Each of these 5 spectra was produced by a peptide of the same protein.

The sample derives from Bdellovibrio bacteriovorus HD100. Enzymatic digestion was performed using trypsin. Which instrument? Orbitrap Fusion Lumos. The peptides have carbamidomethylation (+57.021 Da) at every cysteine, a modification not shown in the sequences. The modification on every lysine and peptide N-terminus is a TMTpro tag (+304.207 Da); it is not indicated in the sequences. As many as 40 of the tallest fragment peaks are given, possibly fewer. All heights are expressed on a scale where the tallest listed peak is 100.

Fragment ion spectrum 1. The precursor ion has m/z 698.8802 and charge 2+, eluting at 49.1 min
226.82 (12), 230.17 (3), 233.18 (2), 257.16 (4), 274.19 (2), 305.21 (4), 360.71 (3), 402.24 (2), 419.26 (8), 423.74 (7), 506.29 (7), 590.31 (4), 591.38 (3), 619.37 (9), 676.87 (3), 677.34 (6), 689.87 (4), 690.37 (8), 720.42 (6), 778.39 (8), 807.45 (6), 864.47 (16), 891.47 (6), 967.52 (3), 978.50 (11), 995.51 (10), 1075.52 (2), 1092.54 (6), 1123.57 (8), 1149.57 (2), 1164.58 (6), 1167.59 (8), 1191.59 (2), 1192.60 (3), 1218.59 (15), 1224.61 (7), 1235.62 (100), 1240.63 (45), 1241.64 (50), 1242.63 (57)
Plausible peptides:
1) NSLTSGMQVR (confidence 0.99)
Matched peaks:
m/z 864.47: b6
m/z 978.50: y9
m/z 995.51: b7
m/z 619.37: b3
m/z 690.37: parent-NH3^2
m/z 419.26: b1
m/z 778.39: y7
m/z 1123.57: b8
m/z 506.29: b2
m/z 720.42: b4
m/z 891.47: y8
m/z 807.45: b5
m/z 677.34: y6
m/z 689.87: parent-H2O^2
m/z 305.21: intact tag
m/z 590.31: y5
m/z 257.16: y2-NH3
m/z 967.52: a7
m/z 591.38: a3
m/z 402.24: y3
m/z 274.19: y2

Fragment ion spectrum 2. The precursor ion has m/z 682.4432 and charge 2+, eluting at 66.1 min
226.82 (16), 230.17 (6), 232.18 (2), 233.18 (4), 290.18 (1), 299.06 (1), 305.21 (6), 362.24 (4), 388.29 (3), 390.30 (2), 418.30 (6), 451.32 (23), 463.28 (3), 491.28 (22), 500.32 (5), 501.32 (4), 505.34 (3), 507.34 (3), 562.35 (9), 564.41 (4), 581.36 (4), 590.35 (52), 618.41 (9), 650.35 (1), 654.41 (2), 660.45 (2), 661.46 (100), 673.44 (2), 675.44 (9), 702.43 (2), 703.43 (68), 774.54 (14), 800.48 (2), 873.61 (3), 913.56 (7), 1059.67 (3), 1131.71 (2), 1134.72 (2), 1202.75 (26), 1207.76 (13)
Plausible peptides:
1) GEVIPLK (confidence 0.99)
Matched peaks:
m/z 661.46: y3
m/z 703.43: b4
m/z 590.35: b3
m/z 451.32: y1
m/z 491.28: b2
m/z 774.54: y4
m/z 562.35: a3
m/z 675.44: a4
m/z 913.56: b6
m/z 305.21: intact tag
m/z 564.41: y2
m/z 362.24: b1
m/z 873.61: y5
m/z 463.28: a2
m/z 800.48: b5
m/z 673.44: parent-H2O^2

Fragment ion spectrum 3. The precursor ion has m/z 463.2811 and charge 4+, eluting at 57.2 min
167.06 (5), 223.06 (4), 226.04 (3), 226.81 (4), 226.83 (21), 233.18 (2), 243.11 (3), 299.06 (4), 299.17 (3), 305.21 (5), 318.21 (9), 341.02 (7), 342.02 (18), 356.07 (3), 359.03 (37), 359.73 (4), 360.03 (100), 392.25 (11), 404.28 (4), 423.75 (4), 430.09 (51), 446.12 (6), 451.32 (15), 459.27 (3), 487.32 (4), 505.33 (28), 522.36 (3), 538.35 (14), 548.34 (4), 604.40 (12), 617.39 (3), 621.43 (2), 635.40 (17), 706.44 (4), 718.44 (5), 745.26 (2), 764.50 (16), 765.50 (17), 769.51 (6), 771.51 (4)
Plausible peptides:
1) SLVNQAVQAPSK (confidence 0.99)
Matched peaks:
m/z 505.33: b2
m/z 635.40: y3
m/z 451.32: y1
m/z 538.35: y2
m/z 604.40: b3
m/z 392.25: b1
m/z 318.21: y3^2
m/z 718.44: b4
m/z 305.21: intact tag
m/z 487.32: b2-H2O
m/z 706.44: y4
m/z 299.17: int(QAV)
m/z 617.39: y3-H2O

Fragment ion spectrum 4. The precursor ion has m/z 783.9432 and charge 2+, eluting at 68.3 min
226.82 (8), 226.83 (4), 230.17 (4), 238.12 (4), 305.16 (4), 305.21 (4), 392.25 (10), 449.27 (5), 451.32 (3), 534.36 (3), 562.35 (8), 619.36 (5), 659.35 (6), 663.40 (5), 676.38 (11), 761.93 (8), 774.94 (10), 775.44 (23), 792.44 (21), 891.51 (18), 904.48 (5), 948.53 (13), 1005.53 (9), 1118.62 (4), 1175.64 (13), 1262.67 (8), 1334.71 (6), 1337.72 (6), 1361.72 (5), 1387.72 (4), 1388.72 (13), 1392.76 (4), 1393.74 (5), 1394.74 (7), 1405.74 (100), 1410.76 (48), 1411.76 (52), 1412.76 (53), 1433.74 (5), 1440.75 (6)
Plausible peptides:
1) SGLTEVGPTVFR (confidence 0.99)
Matched peaks:
m/z 775.44: y7
m/z 792.44: b5
m/z 891.51: b6
m/z 1175.64: y11
m/z 948.53: b7
m/z 676.38: y6
m/z 774.94: parent-H2O^2
m/z 392.25: b1
m/z 1005.53: y9
m/z 562.35: b3
m/z 659.35: y6-NH3
m/z 449.27: b2
m/z 663.40: b4
m/z 904.48: y8
m/z 619.36: y5
m/z 1392.76: b11
m/z 305.16: y2-NH3
m/z 1118.62: y10
m/z 305.21: intact tag
m/z 534.36: a3

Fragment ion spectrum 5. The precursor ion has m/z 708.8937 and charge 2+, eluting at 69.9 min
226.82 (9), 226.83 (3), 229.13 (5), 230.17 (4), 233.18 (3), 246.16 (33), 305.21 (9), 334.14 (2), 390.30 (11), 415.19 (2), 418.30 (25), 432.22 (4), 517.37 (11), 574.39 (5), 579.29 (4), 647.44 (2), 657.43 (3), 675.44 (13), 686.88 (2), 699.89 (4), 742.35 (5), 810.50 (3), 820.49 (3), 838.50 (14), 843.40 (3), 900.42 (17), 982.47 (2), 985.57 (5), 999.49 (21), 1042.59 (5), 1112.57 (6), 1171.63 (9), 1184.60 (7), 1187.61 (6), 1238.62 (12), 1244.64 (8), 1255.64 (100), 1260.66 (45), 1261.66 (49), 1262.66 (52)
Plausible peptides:
1) LVGTYFGEAR (confidence 0.99)
Matched peaks:
m/z 246.16: y2
m/z 418.30: b1
m/z 999.49: y9
m/z 900.42: y8
m/z 838.50: b5
m/z 675.44: b4
m/z 517.37: b2
m/z 390.30: a1
m/z 305.21: intact tag
m/z 1171.63: b8
m/z 742.35: y6
m/z 985.57: b6
m/z 1042.59: b7
m/z 574.39: b3
m/z 229.13: y2-NH3
m/z 579.29: y5
m/z 432.22: y4
m/z 699.89: parent-H2O^2
m/z 810.50: a5
m/z 843.40: y7
m/z 657.43: b4-H2O
m/z 820.49: b5-H2O
m/z 334.14: int(FGE)
m/z 415.19: y4-NH3
m/z 647.44: a4
m/z 982.47: y9-NH3

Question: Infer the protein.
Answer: Branched-chain amino acid transport system substrate-binding protein (livJ, Q6MGQ1).

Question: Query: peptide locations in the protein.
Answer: SLVNQAVQAPSK (76-87), SGLTEVGPTVFR (275-286), NSLTSGMQVR (287-296), LVGTYFGEAR (359-368), GEVIPLK (547-553).

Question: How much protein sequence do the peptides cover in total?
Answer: Coverage by residue: 51 of 556 (9%).